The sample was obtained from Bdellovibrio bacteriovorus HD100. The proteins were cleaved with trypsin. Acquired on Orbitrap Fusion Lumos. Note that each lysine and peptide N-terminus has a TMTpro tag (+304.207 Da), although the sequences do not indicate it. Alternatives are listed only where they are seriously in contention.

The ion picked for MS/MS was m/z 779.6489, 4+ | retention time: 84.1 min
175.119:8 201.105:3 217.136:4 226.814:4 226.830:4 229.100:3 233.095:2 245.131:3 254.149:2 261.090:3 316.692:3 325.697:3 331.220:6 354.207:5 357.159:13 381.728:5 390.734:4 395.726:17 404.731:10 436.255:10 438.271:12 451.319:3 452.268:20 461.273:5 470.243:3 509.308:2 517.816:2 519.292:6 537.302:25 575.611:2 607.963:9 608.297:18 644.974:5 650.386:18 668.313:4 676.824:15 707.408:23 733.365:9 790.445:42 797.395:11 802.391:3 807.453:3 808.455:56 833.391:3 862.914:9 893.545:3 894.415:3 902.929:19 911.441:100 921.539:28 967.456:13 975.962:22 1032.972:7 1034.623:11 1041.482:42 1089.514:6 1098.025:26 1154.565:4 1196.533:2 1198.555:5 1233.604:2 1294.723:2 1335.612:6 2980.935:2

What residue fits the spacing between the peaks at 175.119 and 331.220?
The residue mass of arginine (R) is 156.101, which matches the gap of 156.101.

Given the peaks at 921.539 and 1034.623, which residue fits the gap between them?
The match is leucine or isoleucine (L/I): gap 113.084, residue mass 113.084.

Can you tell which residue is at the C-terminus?
That is arginine (R).

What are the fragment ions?
y1 175.119, y2 331.220, y6 802.391, y10(2+) 608.297, y11(2+) 676.824, y12(2+) 733.365, y13(2+) 797.395, y14(2+) 862.914, y14(3+) 575.611, y15(2+) 911.441, y15(3+) 607.963, y16(2+) 975.962, y17(2+) 1041.482, y18(2+) 1098.025, y19(2+) 1154.565, y21(2+) 1233.604, b1 436.255, b2 537.302, b3 650.386, b4 707.408, b5 808.455, b6 921.539, b7 1034.623, y10-NH3 1198.555, y11-NH3 1335.612, y11-NH3(2+) 668.313, y15-NH3(2+) 902.929, y16-NH3(2+) 967.456, y17-NH3(2+) 1032.972, y18-NH3(2+) 1089.514, b2-H2O 519.292, b5-H2O 790.445, a2 509.308, a6 893.545, int. PM-CO 201.105, int. LM-CO 217.136, int. PM 229.100, int. ME-CO 233.095, int. LM 245.131, int. ME 261.090, int. PMQ 357.159, int. PMQI 470.243

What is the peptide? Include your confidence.
- MTIGTILMEPMQIHNIGENNNERR (0.99)

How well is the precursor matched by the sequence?
Calculated m/z: 779.6497; error: -1.0 ppm.